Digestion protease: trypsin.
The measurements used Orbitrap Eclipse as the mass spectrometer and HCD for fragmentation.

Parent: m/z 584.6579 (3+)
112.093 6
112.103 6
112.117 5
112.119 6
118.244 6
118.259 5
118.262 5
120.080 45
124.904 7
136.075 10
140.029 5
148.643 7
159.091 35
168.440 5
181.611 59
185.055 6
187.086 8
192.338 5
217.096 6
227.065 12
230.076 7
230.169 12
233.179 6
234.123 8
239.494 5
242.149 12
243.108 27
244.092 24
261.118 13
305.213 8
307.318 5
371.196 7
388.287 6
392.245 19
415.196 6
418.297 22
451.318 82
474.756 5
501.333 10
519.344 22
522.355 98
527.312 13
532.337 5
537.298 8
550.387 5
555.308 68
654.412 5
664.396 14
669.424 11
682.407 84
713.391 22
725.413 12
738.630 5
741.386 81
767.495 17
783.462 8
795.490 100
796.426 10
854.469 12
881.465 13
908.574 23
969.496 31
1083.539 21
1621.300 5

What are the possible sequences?
(tmtpro)-SYWLDNFAK(tmtpro)
Estimated confidence: high, 99%

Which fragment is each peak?
immonium F = 120.080, immonium Y = 136.075, immonium W = 159.091, int(DN) = 230.076, intact tag = 305.213, b1 = 392.245, int(WLD) = 415.196, y1 = 451.318, y2 = 522.355, a2 = 527.312, b2-H2O = 537.298, b2 = 555.308, y3 = 669.424, a3 = 713.391, b3 = 741.386, y4 = 783.462, b4 = 854.469, y5-NH3 = 881.465, b5 = 969.496, b6 = 1083.539

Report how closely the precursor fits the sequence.
Calculated m/z: 584.6586; error: -1.2 ppm.

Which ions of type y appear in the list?
y1, y2, y3 and y4.

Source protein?
Mitochondrial adenyl nucleotide antiporter SLC25A24 (SLC25A24, Q6NUK1), residues 370 to 378.